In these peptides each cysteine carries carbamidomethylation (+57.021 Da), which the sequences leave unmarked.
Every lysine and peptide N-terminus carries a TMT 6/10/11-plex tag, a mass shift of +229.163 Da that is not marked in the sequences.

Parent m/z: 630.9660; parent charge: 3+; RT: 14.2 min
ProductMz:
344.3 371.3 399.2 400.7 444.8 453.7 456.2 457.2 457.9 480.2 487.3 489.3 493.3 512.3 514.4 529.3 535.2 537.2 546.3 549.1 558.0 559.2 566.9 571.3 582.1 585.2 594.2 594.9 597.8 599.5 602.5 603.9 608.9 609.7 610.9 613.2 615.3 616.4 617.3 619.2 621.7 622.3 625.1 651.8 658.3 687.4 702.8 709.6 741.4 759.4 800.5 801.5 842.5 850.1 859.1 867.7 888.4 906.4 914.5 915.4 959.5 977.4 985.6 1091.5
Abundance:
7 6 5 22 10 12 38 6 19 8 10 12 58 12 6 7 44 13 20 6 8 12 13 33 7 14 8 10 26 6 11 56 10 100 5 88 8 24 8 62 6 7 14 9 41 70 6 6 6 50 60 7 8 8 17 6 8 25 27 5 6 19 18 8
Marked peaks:
y3 399.2
y4 456.2
y5 571.3
y6 658.3
y7 759.4
y8 906.4
y8^2+ 453.7
y9 977.4
y9^2+ 489.3
y10 1091.5
y10^2+ 546.3
y13^2+ 702.8
b3 487.3
b4 616.4
b5 687.4
b6 800.5
b7 914.5
b8 985.6
b8^2+ 493.3
b9^2+ 566.9
b15^2+ 859.1
y7-H2O 741.4
y8-H2O 888.4
y8-H2O^2+ 444.8
y9-H2O 959.5
y9-H2O^2+ 480.2
y10-H2O^2+ 537.2
b15-H2O^2+ 850.1
parent-H2O^3+ 625.1
y4 isotope 457.2
b6 isotope 801.5
b7 isotope 915.4
Sequences that fit:
- AADEALNAM(ox)TSN(deam)GSHR (prob. 98%)
Elemental formula: C72[13C]4H124N23[15N]O30S
Precursor mass error: +1.1 ppm
Intensity explained: 52%
Backbone bonds with an ion: 12 of 15
From protein: Stromal interaction molecule 1 (STIM1, Q13586)
Measured neutral mass: 1889.876 Da
Order not shown by the fragments: A1-D3, S14-H15

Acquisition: The biological material was derived from Homo sapiens. Protein digestion was performed with trypsin. Mass spectrometer: Orbitrap Fusion Lumos. Fragmentation method: CID. Fragment m/z values are accurate only to about 0.5.